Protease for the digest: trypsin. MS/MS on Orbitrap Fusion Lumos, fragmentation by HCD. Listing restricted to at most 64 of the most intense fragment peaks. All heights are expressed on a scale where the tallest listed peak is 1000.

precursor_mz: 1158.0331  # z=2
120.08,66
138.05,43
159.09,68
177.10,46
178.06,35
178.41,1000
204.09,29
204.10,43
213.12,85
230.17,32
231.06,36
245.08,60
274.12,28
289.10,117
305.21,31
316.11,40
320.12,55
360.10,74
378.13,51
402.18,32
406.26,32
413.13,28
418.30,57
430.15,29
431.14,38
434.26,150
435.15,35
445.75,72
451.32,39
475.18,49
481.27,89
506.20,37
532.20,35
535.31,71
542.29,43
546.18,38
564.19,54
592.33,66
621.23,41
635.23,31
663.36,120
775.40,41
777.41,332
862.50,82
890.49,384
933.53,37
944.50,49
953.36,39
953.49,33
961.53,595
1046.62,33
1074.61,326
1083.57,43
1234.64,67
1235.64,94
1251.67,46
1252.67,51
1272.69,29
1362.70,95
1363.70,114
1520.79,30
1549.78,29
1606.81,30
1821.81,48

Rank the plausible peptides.
[+304.2071]-ETGANLAIC[+57.0215]QWGFDDEAN
Assignment confidence: confident, 99%
Other possibilities: none in contention

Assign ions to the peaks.
ion	m/z
y2	204.10
y8	953.36
b1	434.26
b2	535.31
b3	592.33
b4	663.36
b5	777.41
b6	890.49
b7	961.53
b8	1074.61
b9	1234.64
b10	1362.70
y3-NH3	316.11
y4-H2O	430.15
y4-NH3	431.14
b7-NH3	944.50
a1	406.26
a6	862.50
a7	933.53
a8	1046.62
int. DD	231.06
int. DE	245.08
int. IC[+57.0215]	274.12
int. C[+57.0215]Q	289.10
int. GFD	320.12
int. DDE	360.10
int. FDD	378.13
int. IC[+57.0215]Q	402.18
int. GFDD	435.15
int. C[+57.0215]QW	475.18
int. WGFD	506.20
int. C[+57.0215]QWG	532.20
F immonium	120.08
W immonium	159.09
tag ion	305.21
b9 isotope	1235.64
b10 isotope	1363.70